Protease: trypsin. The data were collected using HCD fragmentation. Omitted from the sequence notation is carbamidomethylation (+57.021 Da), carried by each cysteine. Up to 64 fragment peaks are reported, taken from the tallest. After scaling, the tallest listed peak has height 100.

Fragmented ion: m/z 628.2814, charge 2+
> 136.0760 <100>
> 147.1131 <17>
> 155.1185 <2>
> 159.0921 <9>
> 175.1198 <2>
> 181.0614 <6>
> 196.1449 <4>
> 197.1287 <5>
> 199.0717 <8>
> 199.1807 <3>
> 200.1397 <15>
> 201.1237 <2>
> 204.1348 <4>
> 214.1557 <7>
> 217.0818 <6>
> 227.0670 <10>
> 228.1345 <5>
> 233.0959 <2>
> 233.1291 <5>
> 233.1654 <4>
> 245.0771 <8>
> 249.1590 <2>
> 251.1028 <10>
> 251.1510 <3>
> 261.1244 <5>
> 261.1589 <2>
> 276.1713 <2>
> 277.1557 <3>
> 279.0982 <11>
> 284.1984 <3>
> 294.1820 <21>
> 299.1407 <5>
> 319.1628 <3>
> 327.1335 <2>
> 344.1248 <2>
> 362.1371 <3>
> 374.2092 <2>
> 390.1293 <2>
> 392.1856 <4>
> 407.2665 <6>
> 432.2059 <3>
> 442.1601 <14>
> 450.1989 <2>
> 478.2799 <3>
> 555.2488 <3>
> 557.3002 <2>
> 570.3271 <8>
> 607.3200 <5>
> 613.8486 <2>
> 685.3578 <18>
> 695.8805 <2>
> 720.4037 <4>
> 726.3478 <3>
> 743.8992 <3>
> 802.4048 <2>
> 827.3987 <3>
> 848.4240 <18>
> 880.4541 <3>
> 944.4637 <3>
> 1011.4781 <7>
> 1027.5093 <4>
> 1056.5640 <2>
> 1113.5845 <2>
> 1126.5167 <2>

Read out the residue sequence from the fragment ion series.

The uncharged mass of the precursor at m/z 628.2814 (2+) is 1254.548 Da.

y ladder, read from the C-terminal end, beginning with water plus a proton (19.018):
y1 147.1131: +128.0953 = K
y2 294.1820: +147.0689 = F
y3 407.2665: +113.0845 = L/I
y4 570.3271: +163.0606 = Y
y5 685.3578: +115.0307 = D
y6 848.4240: +163.0662 = Y
y7 1011.4781: +163.0541 = Y
y8 1126.5167: +115.0386 = D
From the last y ion up to MH+: 129.04 = E

The peptide EDYYDYLFK is the match, with a theoretical mass of 1254.544 Da. Telling L from I takes more than these masses.

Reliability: 99%
Fragment assignments: imm. Y 136.0760 | y1+ 147.1131 | a2+ 217.0818 | b2-H2O+ 227.0670 | int(LF-CO) 233.1654 | b2+ 245.0771 | int(DY-CO) 251.1028 | int(LF) 261.1589 | y2-H2O+ 276.1713 | y2-NH3+ 277.1557 | int(DY) 279.0982 | y2+ 294.1820 | int(YY-CO) 299.1407 | int(YY) 327.1335 | b3-H2O+ 390.1293 | int(DYL) 392.1856 | y3+ 407.2665 | int(DYY) 442.1601 | y8-NH3++ 555.2488 | y4+ 570.3271 | y5+ 685.3578 | y6+ 848.4240 | y7+ 1011.4781 | y8+ 1126.5167